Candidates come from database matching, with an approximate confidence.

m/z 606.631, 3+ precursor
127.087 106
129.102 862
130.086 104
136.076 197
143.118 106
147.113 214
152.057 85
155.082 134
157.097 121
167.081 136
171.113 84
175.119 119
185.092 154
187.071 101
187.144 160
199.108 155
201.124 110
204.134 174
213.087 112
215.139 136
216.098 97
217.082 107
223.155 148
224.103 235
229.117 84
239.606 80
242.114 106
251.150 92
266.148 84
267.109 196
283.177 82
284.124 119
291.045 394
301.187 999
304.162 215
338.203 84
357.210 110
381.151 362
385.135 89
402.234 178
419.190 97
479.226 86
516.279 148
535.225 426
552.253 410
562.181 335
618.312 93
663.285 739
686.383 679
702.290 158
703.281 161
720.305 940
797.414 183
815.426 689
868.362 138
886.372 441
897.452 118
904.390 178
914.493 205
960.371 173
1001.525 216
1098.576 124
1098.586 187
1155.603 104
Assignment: HEGGPGQGPSVEGLNTPGK
Est. probability: 0.99
PTMs: none
Chemical formula: C76H120N24O28
Calculated monoisotopic mass: 1816.8704 Da
Bond coverage: 15 of 18
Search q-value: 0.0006
Organism: Mus musculus
Neutral mass: 1816.871 Da
Residues the ladder does not order: H1-E2, G13-L14
Assignments: 127.09 -> internal-GP-CO, 129.10 -> y1-H2O, 130.09 -> y1-NH3, 143.12 -> internal-GL-CO, 147.11 -> y1, 155.08 -> internal-GP, 157.10 -> internal-PS-CO, 167.08 -> internal-PS-H2O, 171.11 -> internal-GL, 185.09 -> internal-PS, 187.07 -> internal-EG, 199.11 -> internal-TP, 201.12 -> internal-VE-CO, 204.13 -> y2, 216.10 -> internal-NT, 224.10 -> internal-GPS-H2O, 229.12 -> internal-VE, 239.61 -> b5++, 242.11 -> internal-GPS, 267.11 -> b2, 283.18 -> y3-H2O, 301.19 -> y3, 381.15 -> b4, 402.23 -> y4, 516.28 -> y5, 535.23 -> b6, 663.29 -> b7, 686.38 -> y7, 702.29 -> b8-H2O, 703.28 -> b8-NH3, 720.31 -> b8, 797.41 -> y8-H2O, 815.43 -> y8, 886.37 -> b10-H2O, 904.39 -> b10, 914.49 -> y9, 1001.53 -> y10, 1098.58 -> y11, 1155.60 -> y12

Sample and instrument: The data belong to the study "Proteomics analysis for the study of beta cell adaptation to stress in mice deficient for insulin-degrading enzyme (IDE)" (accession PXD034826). The origin of the sample is Mus musculus. Sample details: strain: NOD; material: pancreatic islets. Protease: trypsin. The data come from timsTOF. Fragments with a clear isotope pattern were recalculated as singly charged ions.